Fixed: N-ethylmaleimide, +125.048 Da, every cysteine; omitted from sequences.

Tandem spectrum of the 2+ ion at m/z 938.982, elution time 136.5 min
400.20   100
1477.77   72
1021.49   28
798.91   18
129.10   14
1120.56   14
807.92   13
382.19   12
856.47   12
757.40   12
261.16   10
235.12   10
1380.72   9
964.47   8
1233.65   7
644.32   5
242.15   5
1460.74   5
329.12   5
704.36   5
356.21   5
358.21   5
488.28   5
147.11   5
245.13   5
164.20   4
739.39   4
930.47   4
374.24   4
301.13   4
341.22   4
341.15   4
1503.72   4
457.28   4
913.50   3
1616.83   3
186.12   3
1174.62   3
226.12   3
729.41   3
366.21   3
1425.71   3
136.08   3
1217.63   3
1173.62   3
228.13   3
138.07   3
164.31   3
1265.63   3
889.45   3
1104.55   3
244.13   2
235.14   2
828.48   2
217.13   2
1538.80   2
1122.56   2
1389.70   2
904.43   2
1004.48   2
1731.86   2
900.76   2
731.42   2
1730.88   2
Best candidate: VYHPFIVGPYSENLNK
Certainty: 0.99
Modified residues: none; Molecular formula: C89H129N21O24; Matched intensity: 85%; Order taken from the database: P9-Y10, S11-E12
Fragment assignments:
147.11	y1
261.16	y2
374.24	y3
488.28	y4
704.36	y6
964.47	y8
1021.49	y9
1120.56	y10
1233.65	y11
1380.72	y12
1477.77	y13
739.39	y13²⁺
807.92	y14²⁺
889.45	y15²⁺
400.20	b3
644.32	b5
757.40	b6
856.47	b7
913.50	b8
1173.62	b10
1503.72	b13
129.10	y1-H2O
244.13	y2-NH3
1460.74	y13-NH3
798.91	y14-H2O²⁺
245.13	b2-H2O
382.19	b3-H2O
235.14	a2
729.41	a6
828.48	a7
930.47	prec-NH3²⁺
228.13	internal NL
235.12	internal HP
301.13	internal YH
358.21	internal PFI
457.28	internal PFIV
136.08	imm. Y
1174.62	b10 M+1

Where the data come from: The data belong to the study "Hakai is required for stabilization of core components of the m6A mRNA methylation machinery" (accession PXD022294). Organism(s): Drosophila melanogaster. Proteolysis: trypsin. The instrument was Q Exactive Plus, and the fragmentation method was HCD.